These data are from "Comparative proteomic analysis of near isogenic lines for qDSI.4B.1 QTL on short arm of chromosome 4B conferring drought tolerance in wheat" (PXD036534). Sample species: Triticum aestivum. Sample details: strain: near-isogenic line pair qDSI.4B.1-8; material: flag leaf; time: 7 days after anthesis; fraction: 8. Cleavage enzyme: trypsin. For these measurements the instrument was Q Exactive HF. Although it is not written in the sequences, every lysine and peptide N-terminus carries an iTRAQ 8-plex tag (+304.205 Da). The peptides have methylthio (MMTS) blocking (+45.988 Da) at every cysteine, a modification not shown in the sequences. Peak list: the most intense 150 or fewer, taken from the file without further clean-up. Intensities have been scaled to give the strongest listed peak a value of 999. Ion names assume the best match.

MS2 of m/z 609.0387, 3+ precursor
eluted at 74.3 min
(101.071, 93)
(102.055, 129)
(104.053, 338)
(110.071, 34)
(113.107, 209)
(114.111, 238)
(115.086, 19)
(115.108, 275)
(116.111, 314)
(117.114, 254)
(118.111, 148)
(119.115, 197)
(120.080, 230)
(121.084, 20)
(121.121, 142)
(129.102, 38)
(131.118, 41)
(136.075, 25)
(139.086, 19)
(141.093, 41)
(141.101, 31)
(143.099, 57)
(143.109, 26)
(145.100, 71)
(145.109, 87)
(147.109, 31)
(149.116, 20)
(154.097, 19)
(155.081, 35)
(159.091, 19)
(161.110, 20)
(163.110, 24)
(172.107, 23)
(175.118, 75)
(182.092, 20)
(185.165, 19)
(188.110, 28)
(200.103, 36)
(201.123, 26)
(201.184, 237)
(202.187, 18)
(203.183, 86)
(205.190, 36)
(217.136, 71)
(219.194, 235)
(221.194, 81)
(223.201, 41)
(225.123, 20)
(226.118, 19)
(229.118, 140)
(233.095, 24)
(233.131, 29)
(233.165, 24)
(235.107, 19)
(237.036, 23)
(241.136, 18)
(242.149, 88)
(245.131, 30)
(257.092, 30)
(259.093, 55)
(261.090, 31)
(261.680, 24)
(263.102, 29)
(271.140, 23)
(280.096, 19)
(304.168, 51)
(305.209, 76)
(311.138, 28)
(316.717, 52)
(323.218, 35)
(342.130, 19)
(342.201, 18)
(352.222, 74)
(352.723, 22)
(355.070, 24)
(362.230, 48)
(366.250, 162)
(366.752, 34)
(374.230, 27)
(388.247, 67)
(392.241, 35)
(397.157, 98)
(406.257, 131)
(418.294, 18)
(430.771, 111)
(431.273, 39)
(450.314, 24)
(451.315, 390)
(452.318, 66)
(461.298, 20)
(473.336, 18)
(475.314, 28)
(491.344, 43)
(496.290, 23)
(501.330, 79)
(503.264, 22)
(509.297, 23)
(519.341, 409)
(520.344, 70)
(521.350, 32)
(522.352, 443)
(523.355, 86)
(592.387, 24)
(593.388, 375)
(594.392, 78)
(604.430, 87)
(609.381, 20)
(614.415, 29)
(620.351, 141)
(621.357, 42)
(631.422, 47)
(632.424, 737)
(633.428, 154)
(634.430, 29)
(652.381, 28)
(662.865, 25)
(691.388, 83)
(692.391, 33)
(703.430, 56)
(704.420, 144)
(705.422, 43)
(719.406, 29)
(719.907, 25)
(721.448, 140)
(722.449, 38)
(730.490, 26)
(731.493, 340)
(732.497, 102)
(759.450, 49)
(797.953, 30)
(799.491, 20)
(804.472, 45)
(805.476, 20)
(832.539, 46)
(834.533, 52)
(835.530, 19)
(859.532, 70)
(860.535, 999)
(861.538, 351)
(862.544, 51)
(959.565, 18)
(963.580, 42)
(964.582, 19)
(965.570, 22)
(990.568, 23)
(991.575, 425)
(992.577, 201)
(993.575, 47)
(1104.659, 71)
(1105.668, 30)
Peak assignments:
* 451.315 = y1
* 522.352 = y2
* 261.680 = y2²⁺
* 593.388 = y3
* 721.448 = y4
* 834.533 = y5
* 965.570 = y6
* 406.257 = b1
* 519.341 = b2
* 632.424 = b3
* 731.493 = b4
* 860.535 = b5
* 991.575 = b6
* 1104.659 = b7
* 704.420 = y4-NH3
* 501.330 = b2-H2O
* 614.415 = b3-H2O
* 491.344 = a2
* 604.430 = a3
* 832.539 = a5
* 963.580 = a6
* 172.107 = internal-QA-CO
* 200.103 = internal-QA
* 201.123 = internal-VE-CO
* 217.136 = internal-ML-CO
* 229.118 = internal-VE
* 233.095 = internal-EM-CO
* 242.149 = internal-LQ
* 245.131 = internal-ML
* 261.090 = internal-EM
* 271.140 = internal-QAA
* 342.201 = internal-IVE
* 101.071 = immonium Q
* 102.055 = immonium E
* 104.053 = immonium M
* 305.209 = cleaved tag
* 113.107 = reporter ion
* 114.111 = reporter ion
* 115.108 = reporter ion
* 116.111 = reporter ion
* 117.114 = reporter ion
* 118.111 = reporter ion
* 119.115 = reporter ion
* 121.121 = reporter ion
* 452.318 = y1 iso1
* 520.344 = b2 iso1
* 521.350 = b2 iso2
* 523.355 = y2 iso1
* 594.392 = y3 iso1
* 633.428 = b3 iso1
* 634.430 = b3 iso2
* 705.422 = y4-NH3 iso1
* 722.449 = y4 iso1
* 732.497 = b4 iso1
* 835.530 = y5 iso1
* 861.538 = b5 iso1
* 862.544 = b5 iso2
* 964.582 = a6 iso1
* 992.577 = b6 iso1
* 993.575 = b6 iso2
* 1105.668 = b7 iso1
Peptide matches:
* TLIVEMLQAAK (99%)
Molecular formula: C68[13C]14H145N19[15N]2O22S; Error: -3.4 ppm; Matched intensity: 70%; Cleavages seen: 10 of 10; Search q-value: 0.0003; Measured neutral mass: 1824.094 Da